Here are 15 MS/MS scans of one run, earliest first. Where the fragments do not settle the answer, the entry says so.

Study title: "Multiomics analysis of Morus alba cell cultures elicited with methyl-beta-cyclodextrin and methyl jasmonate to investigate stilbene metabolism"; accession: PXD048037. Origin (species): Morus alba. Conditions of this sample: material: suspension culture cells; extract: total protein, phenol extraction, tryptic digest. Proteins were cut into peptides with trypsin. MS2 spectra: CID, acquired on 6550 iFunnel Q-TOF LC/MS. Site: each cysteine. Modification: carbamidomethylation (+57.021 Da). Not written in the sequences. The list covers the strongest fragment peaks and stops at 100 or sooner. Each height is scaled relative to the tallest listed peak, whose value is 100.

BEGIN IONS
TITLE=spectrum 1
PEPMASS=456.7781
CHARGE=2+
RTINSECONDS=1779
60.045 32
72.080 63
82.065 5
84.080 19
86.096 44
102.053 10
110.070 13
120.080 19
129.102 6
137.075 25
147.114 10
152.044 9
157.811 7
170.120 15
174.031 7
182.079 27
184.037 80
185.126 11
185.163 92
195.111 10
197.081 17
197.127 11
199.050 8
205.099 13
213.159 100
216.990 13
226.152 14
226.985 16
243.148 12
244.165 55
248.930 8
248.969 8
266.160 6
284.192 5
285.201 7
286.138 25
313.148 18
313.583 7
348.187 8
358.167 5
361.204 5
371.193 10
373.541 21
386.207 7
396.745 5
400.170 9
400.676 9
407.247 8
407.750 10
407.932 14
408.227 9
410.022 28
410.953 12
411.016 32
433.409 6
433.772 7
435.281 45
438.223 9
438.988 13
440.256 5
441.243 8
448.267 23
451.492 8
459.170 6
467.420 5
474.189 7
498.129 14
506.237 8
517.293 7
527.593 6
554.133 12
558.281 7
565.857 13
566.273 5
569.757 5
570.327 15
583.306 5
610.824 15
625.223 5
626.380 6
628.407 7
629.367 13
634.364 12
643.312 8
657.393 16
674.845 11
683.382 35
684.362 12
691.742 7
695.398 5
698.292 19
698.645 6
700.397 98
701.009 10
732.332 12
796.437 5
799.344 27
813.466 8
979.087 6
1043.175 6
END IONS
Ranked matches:
#1 VLAK[+43.0058]DVPK, high, 90%
Marked peaks:
ion	m/z
immonium V	72.080
immonium K-NH3	84.080
immonium L/I	86.096
y1-H2O	129.102
y1	147.114
a2	185.163
b2	213.159
y2	244.165
b3	284.192
y7++	407.247
y4-H2O	440.256
y4-NH3	441.243
parent-NH3++	448.267
b5	570.327
y5	629.367
y6-NH3	683.382
y6	700.397

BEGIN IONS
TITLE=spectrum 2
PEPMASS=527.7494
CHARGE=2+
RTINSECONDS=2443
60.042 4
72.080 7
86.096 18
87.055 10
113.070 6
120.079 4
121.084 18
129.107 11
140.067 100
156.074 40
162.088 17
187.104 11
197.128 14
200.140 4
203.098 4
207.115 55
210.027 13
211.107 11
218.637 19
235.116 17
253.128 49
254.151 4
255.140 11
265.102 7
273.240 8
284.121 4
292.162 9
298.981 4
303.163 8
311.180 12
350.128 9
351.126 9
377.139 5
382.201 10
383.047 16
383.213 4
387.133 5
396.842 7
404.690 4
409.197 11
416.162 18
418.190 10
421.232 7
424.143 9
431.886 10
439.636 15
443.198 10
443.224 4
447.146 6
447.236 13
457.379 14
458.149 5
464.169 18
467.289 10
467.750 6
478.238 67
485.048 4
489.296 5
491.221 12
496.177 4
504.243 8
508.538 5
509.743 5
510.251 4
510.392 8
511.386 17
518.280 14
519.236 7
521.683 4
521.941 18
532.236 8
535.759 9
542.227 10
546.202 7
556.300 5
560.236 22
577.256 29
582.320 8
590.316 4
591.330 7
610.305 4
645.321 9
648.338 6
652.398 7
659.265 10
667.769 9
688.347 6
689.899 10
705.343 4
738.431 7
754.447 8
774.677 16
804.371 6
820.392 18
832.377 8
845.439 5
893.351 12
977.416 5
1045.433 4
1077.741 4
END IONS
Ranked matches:
#1 SFDNLPQPH, very high, 99%
Marked peaks:
ion	m/z
immonium L/I	86.096
immonium N	87.055
immonium F	120.079
y1	156.074
a2	207.115
y2-H2O	235.116
y2	253.128
b3	350.128
b4-NH3	447.146
b4	464.169
y4	478.238
parent-NH3++	519.236
b5-NH3	560.236
b5	577.256
y5	591.330
y6-NH3	688.347
y7	820.392

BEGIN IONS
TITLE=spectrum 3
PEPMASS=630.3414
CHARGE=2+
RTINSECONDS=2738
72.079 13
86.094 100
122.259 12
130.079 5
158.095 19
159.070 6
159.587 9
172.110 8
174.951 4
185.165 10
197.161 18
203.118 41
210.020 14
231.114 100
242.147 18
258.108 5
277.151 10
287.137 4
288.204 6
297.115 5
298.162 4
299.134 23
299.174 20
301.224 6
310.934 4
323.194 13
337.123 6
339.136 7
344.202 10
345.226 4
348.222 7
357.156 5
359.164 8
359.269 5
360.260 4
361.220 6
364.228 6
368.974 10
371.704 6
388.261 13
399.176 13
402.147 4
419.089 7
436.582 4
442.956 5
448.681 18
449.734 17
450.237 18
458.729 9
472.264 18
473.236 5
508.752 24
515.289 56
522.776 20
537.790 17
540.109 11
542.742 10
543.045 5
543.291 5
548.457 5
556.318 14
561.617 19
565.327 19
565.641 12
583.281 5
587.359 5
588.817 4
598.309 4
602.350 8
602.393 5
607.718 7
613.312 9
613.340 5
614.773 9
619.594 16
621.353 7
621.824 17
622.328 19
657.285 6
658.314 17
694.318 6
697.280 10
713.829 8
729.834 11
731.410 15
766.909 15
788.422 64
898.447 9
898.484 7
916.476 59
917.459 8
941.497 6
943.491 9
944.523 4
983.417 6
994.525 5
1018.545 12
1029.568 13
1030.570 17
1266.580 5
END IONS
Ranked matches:
#1 MVIQGESGAVIR, very high, 98%
Marked peaks:
ion	m/z
immonium V	72.079
immonium L/I	86.094
y1-NH3	158.095
a2	203.118
b2	231.114
internal IQ	242.147
y2	288.204
b3	344.202
y9-H2O++	449.734
y9-NH3++	450.237
b4	472.264
y10++	515.289
y11-NH3++	556.318
y6	602.350
parent-NH3++	621.824
parent-NH3++ 13C	622.328
b6	658.314
y7	731.410
y8	788.422
y9-H2O	898.484
y9	916.476
y10	1029.568

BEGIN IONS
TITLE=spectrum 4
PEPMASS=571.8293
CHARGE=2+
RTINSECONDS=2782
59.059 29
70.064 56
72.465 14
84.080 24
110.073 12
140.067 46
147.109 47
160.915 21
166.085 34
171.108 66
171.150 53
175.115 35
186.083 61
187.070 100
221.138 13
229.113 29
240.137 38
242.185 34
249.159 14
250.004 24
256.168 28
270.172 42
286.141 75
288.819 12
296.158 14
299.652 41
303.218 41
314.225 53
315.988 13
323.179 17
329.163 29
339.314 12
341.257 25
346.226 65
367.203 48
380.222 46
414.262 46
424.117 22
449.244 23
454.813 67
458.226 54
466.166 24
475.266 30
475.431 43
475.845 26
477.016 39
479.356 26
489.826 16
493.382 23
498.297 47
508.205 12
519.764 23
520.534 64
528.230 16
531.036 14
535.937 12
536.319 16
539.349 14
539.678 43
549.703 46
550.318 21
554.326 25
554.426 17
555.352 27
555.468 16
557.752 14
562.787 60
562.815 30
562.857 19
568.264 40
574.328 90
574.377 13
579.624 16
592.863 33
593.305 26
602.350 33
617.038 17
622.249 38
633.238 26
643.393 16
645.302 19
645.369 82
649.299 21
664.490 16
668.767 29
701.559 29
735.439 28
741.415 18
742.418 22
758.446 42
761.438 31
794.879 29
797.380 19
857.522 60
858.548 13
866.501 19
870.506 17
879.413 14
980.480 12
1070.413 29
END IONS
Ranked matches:
#1 EGVVLAVEK[+43.0058]R, high, 90%
Marked peaks:
ion	m/z
b2	187.070
internal GVV	256.168
b3	286.141
y2	346.226
b4-H2O	367.203
y3	475.266
b5	498.297
parent-H2O++	562.815
y4	574.328
y5	645.369
y6-NH3	741.415
y6	758.446
y7	857.522

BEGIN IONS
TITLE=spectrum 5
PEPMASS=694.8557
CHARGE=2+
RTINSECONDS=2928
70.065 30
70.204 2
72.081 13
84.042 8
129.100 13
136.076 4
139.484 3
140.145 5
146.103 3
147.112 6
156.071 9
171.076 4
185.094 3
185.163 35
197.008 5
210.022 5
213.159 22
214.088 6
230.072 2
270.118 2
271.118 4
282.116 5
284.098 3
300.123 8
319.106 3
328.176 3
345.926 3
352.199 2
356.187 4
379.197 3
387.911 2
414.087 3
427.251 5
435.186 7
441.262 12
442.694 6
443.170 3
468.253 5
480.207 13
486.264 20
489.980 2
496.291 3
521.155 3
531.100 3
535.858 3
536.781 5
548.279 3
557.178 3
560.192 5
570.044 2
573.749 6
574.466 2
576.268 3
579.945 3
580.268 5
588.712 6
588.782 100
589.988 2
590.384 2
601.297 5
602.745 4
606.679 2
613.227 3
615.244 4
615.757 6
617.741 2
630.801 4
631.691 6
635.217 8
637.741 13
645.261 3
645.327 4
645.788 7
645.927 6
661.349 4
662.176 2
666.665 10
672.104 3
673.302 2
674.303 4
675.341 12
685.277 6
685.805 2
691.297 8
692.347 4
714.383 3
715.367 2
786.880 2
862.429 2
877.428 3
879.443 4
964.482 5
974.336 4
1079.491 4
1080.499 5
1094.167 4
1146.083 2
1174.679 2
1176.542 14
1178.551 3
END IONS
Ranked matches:
#1 VLPDSYIDPQNK, very high, 99%
Marked peaks:
ion	m/z
immonium P	70.065
immonium V	72.081
immonium Y	136.076
y1	147.112
a2	185.163
b2	213.159
y4	486.264
internal PDSYI	576.268
y10-NH3++	580.268
y10++	588.782
y5	601.297
y11++	645.327
b6	675.341
internal PDSYID	691.297
y6	714.383
y7	877.428
y8	964.482
y9	1079.491
y9 13C	1080.499
y10	1176.542

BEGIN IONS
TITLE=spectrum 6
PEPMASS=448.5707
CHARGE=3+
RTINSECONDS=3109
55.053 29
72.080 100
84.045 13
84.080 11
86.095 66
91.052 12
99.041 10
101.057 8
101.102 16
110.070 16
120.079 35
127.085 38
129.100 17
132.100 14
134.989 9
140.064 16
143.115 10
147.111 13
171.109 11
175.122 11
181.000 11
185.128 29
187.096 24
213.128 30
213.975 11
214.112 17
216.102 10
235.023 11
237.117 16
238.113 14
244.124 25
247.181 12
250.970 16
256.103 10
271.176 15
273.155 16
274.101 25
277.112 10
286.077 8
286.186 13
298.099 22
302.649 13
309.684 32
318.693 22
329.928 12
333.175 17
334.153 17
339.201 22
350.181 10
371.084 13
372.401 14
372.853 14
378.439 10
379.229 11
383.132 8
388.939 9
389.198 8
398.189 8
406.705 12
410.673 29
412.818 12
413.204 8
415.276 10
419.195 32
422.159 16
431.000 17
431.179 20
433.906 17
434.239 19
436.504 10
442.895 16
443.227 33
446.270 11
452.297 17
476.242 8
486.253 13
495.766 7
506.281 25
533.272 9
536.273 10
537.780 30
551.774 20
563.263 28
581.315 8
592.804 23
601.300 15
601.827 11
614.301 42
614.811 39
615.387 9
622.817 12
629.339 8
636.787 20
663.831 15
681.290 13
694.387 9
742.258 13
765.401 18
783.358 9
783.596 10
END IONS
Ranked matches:
#1 VK[+43.0058]DFIHDIGEK, low, 40%
Marked peaks:
ion	m/z
immonium V	72.080
immonium E-H2O	84.045
immonium K-NH3	84.080
immonium L/I	86.095
immonium H	110.070
immonium F	120.079
b2-H2O++	127.085
y1-H2O	129.100
y1	147.111
b2	271.176
y3	333.175
parent-NH3+++	442.895
y4	446.270
b4	533.272
y10-NH3++	614.301
y10++	622.817
b5-NH3	629.339
b6-H2O	765.401

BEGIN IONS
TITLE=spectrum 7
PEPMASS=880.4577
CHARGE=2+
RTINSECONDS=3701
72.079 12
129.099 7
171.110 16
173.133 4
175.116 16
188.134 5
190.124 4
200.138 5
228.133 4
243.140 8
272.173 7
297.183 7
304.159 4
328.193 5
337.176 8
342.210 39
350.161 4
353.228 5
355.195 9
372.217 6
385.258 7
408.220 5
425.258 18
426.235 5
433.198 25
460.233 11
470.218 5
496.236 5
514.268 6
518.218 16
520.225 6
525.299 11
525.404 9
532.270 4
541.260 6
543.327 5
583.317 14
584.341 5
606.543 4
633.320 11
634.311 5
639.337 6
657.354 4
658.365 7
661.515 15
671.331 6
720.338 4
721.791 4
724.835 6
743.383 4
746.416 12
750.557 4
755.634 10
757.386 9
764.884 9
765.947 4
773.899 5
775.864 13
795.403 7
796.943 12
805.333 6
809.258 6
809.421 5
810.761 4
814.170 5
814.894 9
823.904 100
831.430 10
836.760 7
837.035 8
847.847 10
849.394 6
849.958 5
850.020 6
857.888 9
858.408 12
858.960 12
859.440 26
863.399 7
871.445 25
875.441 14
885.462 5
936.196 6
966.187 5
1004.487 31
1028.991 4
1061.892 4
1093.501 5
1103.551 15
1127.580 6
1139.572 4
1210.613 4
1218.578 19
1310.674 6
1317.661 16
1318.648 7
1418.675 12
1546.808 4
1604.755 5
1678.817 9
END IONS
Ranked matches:
#1 [+43.0058]-VAKTVDVEELTVEER, low, 55%
#2 VAK[+43.0058]TVDVEELTVEER, very low, 30%
These differ only in where the modification sits.
Marked peaks, taking the likeliest candidate:
ion	m/z
immonium V	72.079
y1	175.116
y2	304.159
b3	342.210
b4-H2O	425.258
b4-NH3	426.235
y3	433.198
y4-H2O	514.268
b5-NH3	525.299
y4	532.270
y5	633.320
b6-H2O	639.337
b6	657.354
y6	746.416
y13-H2O++	764.884
y13++	773.899
y14++	809.421
y7-NH3	858.408
parent-H2O++	871.445
y7	875.441
b8	885.462
y8	1004.487
y9	1103.551
b10	1127.580
b11-H2O	1210.613
y10	1218.578
b12-NH3	1310.674
y11	1317.661
y12	1418.675
y13	1546.808

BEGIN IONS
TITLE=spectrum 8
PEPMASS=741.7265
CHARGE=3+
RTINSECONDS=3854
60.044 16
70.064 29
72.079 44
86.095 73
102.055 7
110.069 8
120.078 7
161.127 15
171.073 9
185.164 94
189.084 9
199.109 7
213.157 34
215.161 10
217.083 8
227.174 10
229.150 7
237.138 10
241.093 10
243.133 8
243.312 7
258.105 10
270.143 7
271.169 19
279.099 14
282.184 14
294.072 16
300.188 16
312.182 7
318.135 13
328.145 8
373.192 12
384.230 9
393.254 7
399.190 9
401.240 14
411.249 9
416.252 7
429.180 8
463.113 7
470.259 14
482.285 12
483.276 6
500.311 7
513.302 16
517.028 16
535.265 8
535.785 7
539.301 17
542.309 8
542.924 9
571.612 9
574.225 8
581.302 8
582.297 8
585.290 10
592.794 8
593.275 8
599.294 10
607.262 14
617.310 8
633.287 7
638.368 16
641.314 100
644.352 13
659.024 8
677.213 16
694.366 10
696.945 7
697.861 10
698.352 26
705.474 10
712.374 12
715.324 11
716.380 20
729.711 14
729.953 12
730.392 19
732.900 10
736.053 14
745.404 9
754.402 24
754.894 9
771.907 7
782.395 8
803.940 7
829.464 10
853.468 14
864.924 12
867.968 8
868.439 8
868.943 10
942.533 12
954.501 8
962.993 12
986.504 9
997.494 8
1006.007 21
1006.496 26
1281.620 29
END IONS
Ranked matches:
#1 LVSTSEVILPN[+0.9840]SENTVGGHLR, high, 95%
Marked peaks:
ion	m/z
immonium S	60.044
immonium P	70.064
immonium V	72.079
immonium L/I	86.095
immonium E	102.055
immonium H	110.069
a2	185.164
b2	213.157
internal SE	217.083
internal IL	227.174
b3-H2O	282.184
b3	300.188
b4	401.240
b5-H2O	470.259
y4	482.285
y10++	535.265
y5	539.301
y11++	592.794
b6-H2O	599.294
b6	617.310
y6	638.368
y12++	641.314
y13++	697.861
b7	716.380
parent-NH3+++	736.053
y14-H2O++	745.404
y14++	754.402
y15++	803.940
b8	829.464
y8	853.468
y16++	868.439
y16++ 13C	868.943
b9	942.533
y19-NH3++	997.494
y19++	1006.007
y12	1281.620

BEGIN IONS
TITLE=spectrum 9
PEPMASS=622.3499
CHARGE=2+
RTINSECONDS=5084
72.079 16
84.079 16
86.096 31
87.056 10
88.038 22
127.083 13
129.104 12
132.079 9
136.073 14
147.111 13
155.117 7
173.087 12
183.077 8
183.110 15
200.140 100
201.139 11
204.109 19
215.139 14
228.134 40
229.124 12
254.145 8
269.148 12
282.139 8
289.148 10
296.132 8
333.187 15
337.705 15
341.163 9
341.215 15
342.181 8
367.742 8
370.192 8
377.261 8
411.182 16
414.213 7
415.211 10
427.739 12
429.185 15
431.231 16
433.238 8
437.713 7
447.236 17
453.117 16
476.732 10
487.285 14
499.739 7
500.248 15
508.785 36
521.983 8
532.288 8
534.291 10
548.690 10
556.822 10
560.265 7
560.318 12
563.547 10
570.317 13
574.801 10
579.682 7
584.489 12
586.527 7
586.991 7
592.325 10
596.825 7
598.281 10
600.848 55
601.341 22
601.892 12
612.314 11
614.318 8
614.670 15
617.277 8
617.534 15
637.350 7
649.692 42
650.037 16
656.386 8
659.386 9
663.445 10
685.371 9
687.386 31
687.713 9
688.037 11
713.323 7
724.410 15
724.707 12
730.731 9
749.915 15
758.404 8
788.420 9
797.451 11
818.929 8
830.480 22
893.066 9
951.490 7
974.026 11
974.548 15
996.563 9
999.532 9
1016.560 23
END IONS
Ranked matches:
#1 NIWK[+43.0058]VINWK, high, 90%
Marked peaks:
ion	m/z
immonium V	72.079
immonium L/I	86.096
a1	87.056
y1	147.111
a2	200.140
b2	228.134
y2	333.187
b3	414.213
y3	447.236
y7++	508.785
y8-NH3++	556.822
y4	560.318
y5	659.386
y6	830.480
y7-NH3	999.532
y7	1016.560

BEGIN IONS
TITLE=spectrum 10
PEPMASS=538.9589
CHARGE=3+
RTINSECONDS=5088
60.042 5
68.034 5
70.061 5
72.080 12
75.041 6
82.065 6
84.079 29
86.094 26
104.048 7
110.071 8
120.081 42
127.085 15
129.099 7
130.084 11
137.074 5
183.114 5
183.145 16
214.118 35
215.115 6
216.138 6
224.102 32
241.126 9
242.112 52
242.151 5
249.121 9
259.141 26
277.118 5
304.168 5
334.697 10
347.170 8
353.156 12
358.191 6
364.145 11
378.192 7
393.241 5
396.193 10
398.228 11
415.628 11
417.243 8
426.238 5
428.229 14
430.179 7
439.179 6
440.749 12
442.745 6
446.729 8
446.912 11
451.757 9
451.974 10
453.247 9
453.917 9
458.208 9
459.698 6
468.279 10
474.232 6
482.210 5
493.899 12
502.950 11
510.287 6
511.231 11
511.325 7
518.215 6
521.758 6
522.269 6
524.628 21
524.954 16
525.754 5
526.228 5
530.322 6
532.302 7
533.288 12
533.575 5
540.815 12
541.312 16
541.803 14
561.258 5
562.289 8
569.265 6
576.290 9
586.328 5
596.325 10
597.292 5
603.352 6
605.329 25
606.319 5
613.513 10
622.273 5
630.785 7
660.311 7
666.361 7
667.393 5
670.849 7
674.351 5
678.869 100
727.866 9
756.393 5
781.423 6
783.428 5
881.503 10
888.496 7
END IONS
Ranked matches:
#1 SK[+43.0058]FESLVNHLIER, high, 90%
Marked peaks:
ion	m/z
immonium V	72.080
immonium L/I	86.094
immonium H	110.071
immonium F	120.081
b2-H2O	241.126
b2-NH3	242.112
b2	259.141
internal FES	364.145
y3	417.243
y7++	440.749
b4-NH3	518.215
y4	530.322
y9-NH3++	532.302
parent-NH3+++	533.288
y9++	540.815
y9++ 13C	541.312
y10-H2O++	596.325
y10++	605.329
b5	622.273
y5	667.393
y11++	678.869
y6	781.423

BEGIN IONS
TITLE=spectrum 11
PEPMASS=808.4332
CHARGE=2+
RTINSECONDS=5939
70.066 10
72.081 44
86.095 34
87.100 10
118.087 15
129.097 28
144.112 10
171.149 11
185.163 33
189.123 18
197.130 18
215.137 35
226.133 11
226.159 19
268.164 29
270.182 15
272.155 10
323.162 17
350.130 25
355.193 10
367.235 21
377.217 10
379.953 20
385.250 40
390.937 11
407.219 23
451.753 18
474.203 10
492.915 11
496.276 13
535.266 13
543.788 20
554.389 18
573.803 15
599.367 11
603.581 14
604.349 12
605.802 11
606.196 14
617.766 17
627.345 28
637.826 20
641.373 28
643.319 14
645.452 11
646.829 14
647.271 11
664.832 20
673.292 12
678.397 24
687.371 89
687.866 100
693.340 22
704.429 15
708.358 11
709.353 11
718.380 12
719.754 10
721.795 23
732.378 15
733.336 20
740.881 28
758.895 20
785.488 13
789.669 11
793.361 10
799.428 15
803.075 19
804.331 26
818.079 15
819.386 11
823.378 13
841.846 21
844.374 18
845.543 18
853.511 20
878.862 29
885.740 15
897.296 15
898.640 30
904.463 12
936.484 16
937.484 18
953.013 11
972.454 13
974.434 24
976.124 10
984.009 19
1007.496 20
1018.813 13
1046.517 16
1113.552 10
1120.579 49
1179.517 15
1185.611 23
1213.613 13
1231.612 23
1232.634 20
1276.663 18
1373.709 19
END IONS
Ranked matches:
#1 ELPGVLALDEATPVAV and a sodium ion in place of a proton (+21.982 Da), position not fixed by the fragments, high, 90%
Marked peaks:
ion	m/z
immonium P	70.066
immonium V	72.081
immonium L/I	86.095
y1	118.087
y2	189.123
a2	215.137
internal LPG	268.164
y3-H2O	270.182
y4-H2O	367.235
y4	385.250
b5	496.276
y7	708.358
parent-H2O++	799.428
y8	823.378
y10	1007.496
y11	1120.579
b12-H2O	1213.613
b12	1231.612
y13	1276.663
y14	1373.709

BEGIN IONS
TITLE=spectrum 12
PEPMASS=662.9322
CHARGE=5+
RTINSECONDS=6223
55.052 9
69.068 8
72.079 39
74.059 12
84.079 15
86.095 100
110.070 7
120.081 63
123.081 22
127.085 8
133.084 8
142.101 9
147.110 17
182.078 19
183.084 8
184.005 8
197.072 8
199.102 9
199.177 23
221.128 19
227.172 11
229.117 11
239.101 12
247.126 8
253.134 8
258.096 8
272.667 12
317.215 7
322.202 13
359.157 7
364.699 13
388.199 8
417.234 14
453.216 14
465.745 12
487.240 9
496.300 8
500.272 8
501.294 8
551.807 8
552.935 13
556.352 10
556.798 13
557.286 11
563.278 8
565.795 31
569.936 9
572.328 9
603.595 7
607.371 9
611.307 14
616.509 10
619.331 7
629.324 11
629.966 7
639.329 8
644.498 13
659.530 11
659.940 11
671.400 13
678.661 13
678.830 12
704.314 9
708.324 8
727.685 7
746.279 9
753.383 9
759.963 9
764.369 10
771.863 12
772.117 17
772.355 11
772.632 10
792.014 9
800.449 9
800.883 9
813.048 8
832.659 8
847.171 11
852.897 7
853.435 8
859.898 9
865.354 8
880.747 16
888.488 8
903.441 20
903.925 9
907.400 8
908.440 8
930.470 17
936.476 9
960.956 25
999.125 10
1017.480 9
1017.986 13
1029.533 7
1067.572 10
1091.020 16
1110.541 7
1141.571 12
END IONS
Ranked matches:
#1 LIHHAVDSGVTFLDTSDLYGPFTNEILLGK and a calcium ion in place of two protons (+37.947 Da), position not fixed by the fragments, low, 40%
Marked peaks:
ion	m/z
immonium V	72.079
y1++	74.059
immonium K-NH3	84.079
immonium L/I	86.095
immonium H	110.070
immonium F	120.081
y1	147.110
a2	199.177
b2	227.172
internal LD	229.117
y3	317.215
b9++	465.745
b4	501.294
b11-H2O++	556.798
b11++	565.795
b5	572.328
b12++	639.329
parent-NH3^5	659.530
b6	671.400
b19+++	708.324
b14++	753.383
y14-NH3++	800.883
y15++	852.897
y16++	903.441
b9	930.470
y17++	960.956
y18++	1017.480
y18++ 13C	1017.986
b10	1029.533
y19++	1091.020
y20++	1141.571

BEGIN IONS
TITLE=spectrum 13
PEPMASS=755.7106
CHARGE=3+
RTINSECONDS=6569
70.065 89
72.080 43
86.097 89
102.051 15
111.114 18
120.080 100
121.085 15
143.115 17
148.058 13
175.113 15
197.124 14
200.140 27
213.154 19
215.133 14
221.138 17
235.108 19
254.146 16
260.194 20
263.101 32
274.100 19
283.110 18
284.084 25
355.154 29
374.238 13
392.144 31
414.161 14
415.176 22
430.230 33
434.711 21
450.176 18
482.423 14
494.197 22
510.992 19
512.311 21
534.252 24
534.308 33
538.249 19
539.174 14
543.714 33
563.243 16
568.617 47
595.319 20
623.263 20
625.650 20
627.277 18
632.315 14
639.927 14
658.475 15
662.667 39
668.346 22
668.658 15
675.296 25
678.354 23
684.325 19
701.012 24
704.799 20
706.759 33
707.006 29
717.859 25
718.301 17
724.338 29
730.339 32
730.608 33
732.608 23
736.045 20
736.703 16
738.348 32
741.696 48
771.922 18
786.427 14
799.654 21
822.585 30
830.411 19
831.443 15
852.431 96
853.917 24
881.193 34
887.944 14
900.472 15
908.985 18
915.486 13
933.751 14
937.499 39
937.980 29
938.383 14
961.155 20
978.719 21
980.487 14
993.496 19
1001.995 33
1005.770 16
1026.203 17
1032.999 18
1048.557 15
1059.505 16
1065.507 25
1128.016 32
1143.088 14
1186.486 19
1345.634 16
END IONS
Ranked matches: no peptide assigned

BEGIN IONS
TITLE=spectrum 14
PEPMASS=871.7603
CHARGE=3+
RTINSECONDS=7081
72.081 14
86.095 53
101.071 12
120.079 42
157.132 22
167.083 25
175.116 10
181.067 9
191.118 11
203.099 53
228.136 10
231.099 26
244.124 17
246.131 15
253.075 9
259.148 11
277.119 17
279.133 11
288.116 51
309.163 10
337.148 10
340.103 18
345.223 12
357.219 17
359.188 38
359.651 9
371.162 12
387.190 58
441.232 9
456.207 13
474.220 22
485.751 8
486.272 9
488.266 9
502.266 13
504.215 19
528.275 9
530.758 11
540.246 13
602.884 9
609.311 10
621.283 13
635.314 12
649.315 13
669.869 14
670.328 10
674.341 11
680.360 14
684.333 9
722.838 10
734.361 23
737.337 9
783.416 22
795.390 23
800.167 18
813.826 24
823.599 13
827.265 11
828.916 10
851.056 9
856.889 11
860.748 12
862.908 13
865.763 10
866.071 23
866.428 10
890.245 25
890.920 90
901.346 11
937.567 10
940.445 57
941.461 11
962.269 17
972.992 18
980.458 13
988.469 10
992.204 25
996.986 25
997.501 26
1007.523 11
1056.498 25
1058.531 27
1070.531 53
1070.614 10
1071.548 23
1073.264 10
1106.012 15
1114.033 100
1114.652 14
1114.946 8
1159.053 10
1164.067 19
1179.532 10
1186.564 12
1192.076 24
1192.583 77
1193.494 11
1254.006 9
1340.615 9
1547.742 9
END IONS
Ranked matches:
#1 TEGVSFLVGDLEASQGAFQYFGLR and a sodium ion in place of a proton (+21.982 Da), position not fixed by the fragments, high, 90%
Marked peaks:
ion	m/z
immonium V	72.081
immonium L/I	86.095
immonium Q	101.071
immonium F	120.079
y1	175.116
a2	203.099
b2	231.099
b3	288.116
y3	345.223
a4	359.188
b4	387.190
b5-H2O	456.207
b5	474.220
b6	621.283
b7	734.361
y6	783.416
parent-H2O+++	865.763
parent-NH3+++	866.071
y16++	890.920
y17++	940.445
y18-NH3++	988.469
y18++	996.986
y9	1058.531
y19++	1070.531
y20++	1114.033
y22++	1192.076
b13	1340.615

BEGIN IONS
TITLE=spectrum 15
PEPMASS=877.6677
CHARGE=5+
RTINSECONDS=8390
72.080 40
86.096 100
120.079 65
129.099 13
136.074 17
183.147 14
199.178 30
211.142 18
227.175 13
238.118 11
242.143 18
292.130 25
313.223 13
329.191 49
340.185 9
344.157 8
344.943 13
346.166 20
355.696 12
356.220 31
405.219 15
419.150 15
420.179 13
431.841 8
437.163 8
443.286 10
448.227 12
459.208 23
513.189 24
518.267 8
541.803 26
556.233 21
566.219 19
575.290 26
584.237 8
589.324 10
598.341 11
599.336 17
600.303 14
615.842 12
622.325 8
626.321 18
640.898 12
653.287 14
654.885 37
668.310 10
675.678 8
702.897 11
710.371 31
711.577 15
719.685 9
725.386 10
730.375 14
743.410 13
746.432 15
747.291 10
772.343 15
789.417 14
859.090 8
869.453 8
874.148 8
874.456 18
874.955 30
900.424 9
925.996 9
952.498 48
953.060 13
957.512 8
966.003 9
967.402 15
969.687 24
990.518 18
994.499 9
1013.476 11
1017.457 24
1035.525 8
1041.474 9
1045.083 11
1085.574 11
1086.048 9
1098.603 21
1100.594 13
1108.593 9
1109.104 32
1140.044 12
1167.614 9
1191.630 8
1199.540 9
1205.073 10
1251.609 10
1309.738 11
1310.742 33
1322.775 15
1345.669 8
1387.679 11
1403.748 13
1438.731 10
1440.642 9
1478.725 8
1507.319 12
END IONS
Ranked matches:
#1 LLEPIKEQFPIISYADFYQLAGVVAVEVTGGPEVPFHPGR with an M+1 precursor, high, 85%
Marked peaks:
ion	m/z
immonium V	72.080
immonium L/I	86.096
immonium F	120.079
immonium Y	136.074
a2	199.178
b2	227.175
y3	329.191
internal LEP	340.185
y6++	355.696
b3	356.220
y7++	405.219
internal SYAD	437.163
y9++	518.267
y11++	575.290
b10-H2O++	589.324
b10++	598.341
b11++	654.885
b12-NH3++	702.897
y6	710.371
internal PIKEQF	743.410
b13-NH3++	746.432
y15++	789.417
y17++	874.456
y17++ 13C	874.955
y19++	952.498
y9	1035.525
b9	1098.603
y22++	1108.593
y22++ 13C	1109.104
b25++	1403.748
y14	1478.725